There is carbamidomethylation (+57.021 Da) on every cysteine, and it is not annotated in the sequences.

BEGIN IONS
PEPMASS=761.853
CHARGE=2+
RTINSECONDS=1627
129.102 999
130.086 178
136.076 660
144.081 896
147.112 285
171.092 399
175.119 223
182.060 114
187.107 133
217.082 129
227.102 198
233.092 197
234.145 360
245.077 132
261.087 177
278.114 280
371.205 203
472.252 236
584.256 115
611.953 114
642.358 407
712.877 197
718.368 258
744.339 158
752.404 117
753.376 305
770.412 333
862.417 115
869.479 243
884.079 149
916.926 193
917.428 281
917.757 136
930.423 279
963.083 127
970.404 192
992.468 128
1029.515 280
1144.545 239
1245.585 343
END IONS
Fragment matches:
  147.11 y1
  234.15 y2
  371.21 y3
  472.25 y4
  642.36 y6
  770.41 y7
  869.48 y8
  1029.52 y9
  1144.55 y10
  1245.59 y11
  278.11 b2
  129.10 y1-H2O
  130.09 y1-NH3
  752.40 y7-H2O
  261.09 b2-NH3
  217.08 internal-TD
  136.08 imm. Y
Proposed sequence: YNTDCVQGLTHSK (near certain)
Formula: C63H99N19O23S
Calculated monoisotopic mass: 1521.6882 Da
Explained intensity: 52%
Bond coverage: 10 of 12
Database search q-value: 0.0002
From protein: Sodium/potassium-transporting ATPase subunit alpha-3 (Atp1a3, Q6PIC6)
Residues: 45-57
Precursor neutral mass: 1521.691 Da
Order not shown by the fragments: Y1-N2, G8-L9

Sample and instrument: The biological material was derived from Mus musculus. The sample: strain: C57; material: sensorimotor cortex homogenate; treatment: monomeric alpha-synuclein (control); time: 3 months post-injection; extract: phosphopeptide enrichment (PolyMAC). The protease here was trypsin. Recorded with HCD fragmentation (instrument: Orbitrap Fusion Lumos).